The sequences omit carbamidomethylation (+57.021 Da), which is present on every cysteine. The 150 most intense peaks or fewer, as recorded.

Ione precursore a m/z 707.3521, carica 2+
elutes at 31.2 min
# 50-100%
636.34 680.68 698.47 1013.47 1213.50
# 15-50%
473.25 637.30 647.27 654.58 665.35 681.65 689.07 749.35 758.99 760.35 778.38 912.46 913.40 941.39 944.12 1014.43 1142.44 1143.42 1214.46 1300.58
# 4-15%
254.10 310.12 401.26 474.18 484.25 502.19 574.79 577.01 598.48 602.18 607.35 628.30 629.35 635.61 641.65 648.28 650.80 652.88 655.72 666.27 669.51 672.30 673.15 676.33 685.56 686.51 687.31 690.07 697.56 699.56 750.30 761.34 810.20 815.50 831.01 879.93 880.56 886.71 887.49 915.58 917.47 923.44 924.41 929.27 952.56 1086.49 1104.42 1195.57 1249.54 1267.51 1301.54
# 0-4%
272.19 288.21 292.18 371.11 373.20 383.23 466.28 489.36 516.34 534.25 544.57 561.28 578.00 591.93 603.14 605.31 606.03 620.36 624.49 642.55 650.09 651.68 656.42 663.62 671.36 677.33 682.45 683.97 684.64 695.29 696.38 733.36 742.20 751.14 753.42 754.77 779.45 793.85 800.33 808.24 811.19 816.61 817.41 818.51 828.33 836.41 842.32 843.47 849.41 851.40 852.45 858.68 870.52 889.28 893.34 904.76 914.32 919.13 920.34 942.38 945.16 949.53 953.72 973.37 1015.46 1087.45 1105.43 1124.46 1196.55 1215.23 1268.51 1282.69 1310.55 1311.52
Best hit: ISAETYLYYYK
P(correct): 99%
Other contenders: n/a
PTMs: none
Molecular formula: C69H96N12O20
Theoretical neutral mass: 1412.6864 Da
Error: +2.3 ppm
Explained intensity: 60%
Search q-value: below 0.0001
Precursor neutral mass: 1412.690 Da
Order not fixed by the main ion series: none
Fragment annotation: 310.12 y2, 473.25 y3, 636.34 y4, 749.35 y5, 912.46 y6, 1013.47 y7, 1142.44 y8, 1213.50 y9, 607.35 y9 2+, 1300.58 y10, 272.19 b3, 401.26 b4, 502.19 b5, 665.35 b6, 778.38 b7, 941.39 b8, 1104.42 b9, 1267.51 b10, 292.18 y2-H2O, 1124.46 y8-H2O, 1195.57 y9-H2O, 254.10 b3-H2O, 383.23 b4-H2O, 484.25 b5-H2O, 647.27 b6-H2O, 760.35 b7-H2O, 923.44 b8-H2O, 1086.49 b9-H2O, 1249.54 b10-H2O, 373.20 a4, 698.47 prec-H2O 2+, 474.18 y3 13C, 637.30 y4 13C, 648.28 b6-H2O 13C, 666.27 b6 13C, 750.30 y5 13C, 761.34 b7-H2O 13C, 779.45 b7 13C, 913.40 y6 13C, 924.41 b8-H2O 13C, 942.38 b8 13C, 1014.43 y7 13C, 1087.45 b9-H2O 13C, 1105.43 b9 13C, 1143.42 y8 13C, 1214.46 y9 13C, 1268.51 b10 13C, 1301.54 y10 13C

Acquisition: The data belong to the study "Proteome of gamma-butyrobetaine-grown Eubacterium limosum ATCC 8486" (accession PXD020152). The biological source of the sample is Eubacterium limosum. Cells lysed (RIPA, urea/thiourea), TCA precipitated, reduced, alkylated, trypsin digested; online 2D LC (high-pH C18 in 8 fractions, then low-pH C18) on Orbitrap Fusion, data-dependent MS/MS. Protease used: trypsin. Measured on Orbitrap Fusion. Low-resolution MS/MS; allow 0.5 m/z on fragment masses.